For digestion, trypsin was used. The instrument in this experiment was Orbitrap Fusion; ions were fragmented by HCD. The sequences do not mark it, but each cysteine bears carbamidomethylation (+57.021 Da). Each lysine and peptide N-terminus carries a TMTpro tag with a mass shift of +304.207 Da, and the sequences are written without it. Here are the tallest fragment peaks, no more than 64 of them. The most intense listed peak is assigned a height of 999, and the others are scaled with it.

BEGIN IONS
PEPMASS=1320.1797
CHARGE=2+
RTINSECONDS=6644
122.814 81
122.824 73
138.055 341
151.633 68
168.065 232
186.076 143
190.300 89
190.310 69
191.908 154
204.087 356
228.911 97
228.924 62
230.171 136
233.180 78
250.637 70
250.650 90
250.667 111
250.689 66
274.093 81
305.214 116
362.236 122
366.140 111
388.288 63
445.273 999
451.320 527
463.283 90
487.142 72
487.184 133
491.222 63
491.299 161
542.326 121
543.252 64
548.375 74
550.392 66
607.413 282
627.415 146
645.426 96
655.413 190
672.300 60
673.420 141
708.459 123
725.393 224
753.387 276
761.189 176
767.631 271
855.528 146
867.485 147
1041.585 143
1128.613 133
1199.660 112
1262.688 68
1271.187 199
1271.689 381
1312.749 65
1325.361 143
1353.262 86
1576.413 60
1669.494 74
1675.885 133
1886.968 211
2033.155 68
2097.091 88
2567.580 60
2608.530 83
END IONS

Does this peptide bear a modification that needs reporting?
Yes, namely phosphorylation on T2.

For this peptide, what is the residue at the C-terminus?
K, lysine.

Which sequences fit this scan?
GT[+79.9663]PIPDSSSTLASGEFTGVK
ID confidence: 99%
Other candidates: -

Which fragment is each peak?
| m/z | ion |
|---|---|
| 305.21 | tag ion |
| 362.24 | b1 |
| 445.27 | b2-H3PO4 |
| 451.32 | y1 |
| 542.33 | b3-H3PO4 |
| 543.25 | b2 |
| 550.39 | y2 |
| 607.41 | y3 |
| 655.41 | b4-H3PO4 |
| 708.46 | y4 |
| 725.39 | a4 |
| 753.39 | b4 |
| 855.53 | y5 |
| 867.49 | b6-H3PO4 |
| 1041.59 | y7 |
| 1128.61 | y8 |
| 1199.66 | y9 |
| 1271.19 | precursor-H3PO4++ |
| 1271.69 | precursor-H3PO4++ isotope |
| 1312.75 | y10 |
| 1886.97 | y16 |
| 2097.09 | y18 |